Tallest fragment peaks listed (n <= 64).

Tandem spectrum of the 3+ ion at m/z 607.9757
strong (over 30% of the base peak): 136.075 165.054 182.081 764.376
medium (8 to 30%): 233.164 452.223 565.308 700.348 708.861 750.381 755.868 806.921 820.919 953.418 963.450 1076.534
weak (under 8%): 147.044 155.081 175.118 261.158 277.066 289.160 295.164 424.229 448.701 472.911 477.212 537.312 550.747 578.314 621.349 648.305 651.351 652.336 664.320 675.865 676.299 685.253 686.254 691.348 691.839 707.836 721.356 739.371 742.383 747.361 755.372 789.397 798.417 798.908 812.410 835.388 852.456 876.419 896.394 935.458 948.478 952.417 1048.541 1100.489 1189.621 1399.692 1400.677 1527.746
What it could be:
1. LSNHISSLFREDQIY (prob. 0.99)
Mass error: -0.2 ppm; Intensity explained: 63%; Bonds covered: 9 of 14; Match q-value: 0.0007; Protein's organism: Homo sapiens; Observed mass: 1820.905 Da; Specificity: one end was not made by the enzyme; Stretches of unproven order: L1-H4, F9-R10, E11-D12
Peak identities: 136.075 immonium Y | 182.081 y1 | 233.164 internal LF-CO | 261.158 internal LF | 295.164 y2 | 424.229 a4 | 452.223 b4 | 537.312 a5 | 565.308 b5 | 578.314 b10(2+) | 652.336 b6 | 691.348 b12-H2O(2+) | 691.839 b12-NH3(2+) | 700.348 b12(2+) | 721.356 b7-H2O | 739.371 b7 | 755.372 b13-H2O(2+) | 755.868 b13-NH3(2+) | 764.376 b13(2+) | 812.410 b14-NH3(2+) | 820.919 b14(2+) | 852.456 b8 | 1399.692 b12 | 1527.746 b13

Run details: The sample analysed here came from Homo sapiens. Sample details: strain: HEK293T; material: immunoprecipitated Flag-tagged G6PD (gel band); extract: anti-Flag immunoprecipitation, in-gel tryptic digest. Protease used: trypsin. Fragmentation was carried out by HCD, with Q Exactive as the instrument.